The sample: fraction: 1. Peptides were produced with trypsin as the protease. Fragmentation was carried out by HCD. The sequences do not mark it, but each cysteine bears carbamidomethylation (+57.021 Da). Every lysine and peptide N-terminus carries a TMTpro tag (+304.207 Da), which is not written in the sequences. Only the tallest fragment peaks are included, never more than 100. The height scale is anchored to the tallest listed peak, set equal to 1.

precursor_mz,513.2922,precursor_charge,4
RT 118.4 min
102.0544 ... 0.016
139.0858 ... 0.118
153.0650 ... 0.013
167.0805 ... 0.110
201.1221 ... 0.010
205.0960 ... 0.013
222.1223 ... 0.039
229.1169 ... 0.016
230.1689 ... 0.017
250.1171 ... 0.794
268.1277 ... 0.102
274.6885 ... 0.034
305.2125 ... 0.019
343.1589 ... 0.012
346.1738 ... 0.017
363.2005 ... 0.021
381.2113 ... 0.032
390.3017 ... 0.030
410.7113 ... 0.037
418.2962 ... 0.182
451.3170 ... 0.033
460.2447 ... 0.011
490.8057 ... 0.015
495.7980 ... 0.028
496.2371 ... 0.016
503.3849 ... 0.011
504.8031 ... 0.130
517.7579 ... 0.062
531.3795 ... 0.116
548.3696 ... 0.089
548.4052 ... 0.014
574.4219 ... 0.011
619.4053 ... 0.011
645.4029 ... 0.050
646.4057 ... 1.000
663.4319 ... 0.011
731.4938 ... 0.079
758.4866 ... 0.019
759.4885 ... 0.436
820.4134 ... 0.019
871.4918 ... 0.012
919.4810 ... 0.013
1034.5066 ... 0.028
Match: IS[Dehydrated]M[Oxidation]ADVDLNVAAPK
Match confidence: very low
Alternative assignments: none in contention
Observed mass: 2049.140 Da
Ions assigned: y1 (451.3170); y2 (548.3696); y2(2+) (274.6885); y3 (619.4053); b1 (418.2962); b5 (820.4134); b6 (919.4810); b7 (1034.5066); a1 (390.3017); whole tag (305.2125)